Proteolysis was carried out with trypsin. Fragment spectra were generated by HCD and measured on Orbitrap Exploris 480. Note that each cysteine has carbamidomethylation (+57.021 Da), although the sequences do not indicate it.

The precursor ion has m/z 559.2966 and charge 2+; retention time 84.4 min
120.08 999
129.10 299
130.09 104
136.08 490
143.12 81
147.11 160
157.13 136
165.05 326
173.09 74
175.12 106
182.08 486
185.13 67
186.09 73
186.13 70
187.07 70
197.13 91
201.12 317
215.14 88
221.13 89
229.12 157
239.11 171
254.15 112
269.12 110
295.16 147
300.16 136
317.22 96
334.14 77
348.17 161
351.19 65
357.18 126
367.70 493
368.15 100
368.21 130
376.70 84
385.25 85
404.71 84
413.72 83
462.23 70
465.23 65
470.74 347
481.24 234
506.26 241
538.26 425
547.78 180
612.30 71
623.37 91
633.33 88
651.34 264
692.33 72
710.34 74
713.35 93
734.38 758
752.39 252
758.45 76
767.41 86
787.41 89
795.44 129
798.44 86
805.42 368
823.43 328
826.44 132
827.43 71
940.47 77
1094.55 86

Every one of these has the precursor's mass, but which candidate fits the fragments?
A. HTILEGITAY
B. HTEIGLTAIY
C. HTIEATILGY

Choice B (HTEIGLTAIY). Per candidate, the matched b and y ions number 3 for A, 10 for B and 3 for C.

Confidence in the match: confident, 99%
Peak identities: {"Y immonium": 136.08, "AI-CO internal": 157.13, "TA internal": 173.09, "y1": 182.08, "AI internal": 185.13, "LT-H2O internal": 197.13, "LT internal": 215.14, "b2": 239.11, "y2": 295.16, "EIG internal": 300.16, "b7-H2O(2+)": 367.70, "b3": 368.15, "b7(2+)": 376.70, "IGLT internal": 385.25, "b4": 481.24, "b5": 538.26, "b6-H2O": 633.33, "b6": 651.34, "b7-H2O": 734.38, "b7": 752.39, "a8": 795.44, "b8-H2O": 805.42, "b8": 823.43}